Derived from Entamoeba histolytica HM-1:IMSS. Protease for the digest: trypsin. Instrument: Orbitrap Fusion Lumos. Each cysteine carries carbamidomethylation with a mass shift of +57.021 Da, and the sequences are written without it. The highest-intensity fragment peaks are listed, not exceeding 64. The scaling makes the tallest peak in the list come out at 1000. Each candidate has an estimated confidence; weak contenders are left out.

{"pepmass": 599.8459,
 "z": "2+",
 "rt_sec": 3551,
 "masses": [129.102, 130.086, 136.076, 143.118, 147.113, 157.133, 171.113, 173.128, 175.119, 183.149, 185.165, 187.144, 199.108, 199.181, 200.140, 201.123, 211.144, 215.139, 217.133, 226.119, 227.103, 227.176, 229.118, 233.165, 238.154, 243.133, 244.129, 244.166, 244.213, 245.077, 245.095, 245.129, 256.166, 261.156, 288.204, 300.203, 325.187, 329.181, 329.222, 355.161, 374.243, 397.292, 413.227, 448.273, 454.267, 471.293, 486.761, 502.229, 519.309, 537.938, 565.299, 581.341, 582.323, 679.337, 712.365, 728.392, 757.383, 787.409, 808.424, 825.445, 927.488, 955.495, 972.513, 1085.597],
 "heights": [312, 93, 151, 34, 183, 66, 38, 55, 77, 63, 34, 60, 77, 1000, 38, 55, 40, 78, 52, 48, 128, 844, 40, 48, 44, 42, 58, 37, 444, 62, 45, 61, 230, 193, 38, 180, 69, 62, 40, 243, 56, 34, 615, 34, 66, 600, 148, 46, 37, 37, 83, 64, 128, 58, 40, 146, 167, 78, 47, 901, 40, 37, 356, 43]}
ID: ILFPEQPINK - 99%
Modifications: none; Chemical formula: C57H91N13O15; Calculated mass: 1197.6758 Da; Error: +1.2 ppm; Share of listed intensity explained: 73%; Cleavages seen: 8 of 9; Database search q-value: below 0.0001; Species: Entamoeba histolytica; Precursor neutral mass: 1197.677 Da
Fragment matches: 129.102 y1-H2O; 130.086 y1-NH3; 147.113 y1; 183.149 internal-PI-CO; 199.108 internal-PE-CO; 199.181 a2; 211.144 internal-PI; 217.133 internal-FP-CO; 226.119 internal-QP; 227.103 internal-PE; 227.176 b2; 244.129 y2-NH3; 245.129 internal-FP; 261.156 y2; 325.187 internal-PIN; 355.161 internal-PEQ; 374.243 b3; 413.227 y7^2; 454.267 y4-NH3; 471.293 b4; 486.761 y8^2; 502.229 internal-FPEQ; 565.299 internal-PEQPI; 582.323 b5-H2O; 679.337 internal-PEQPIN; 728.392 b6; 808.424 b7-NH3; 825.445 b7; 955.495 y8-NH3; 972.513 y8; 1085.597 y9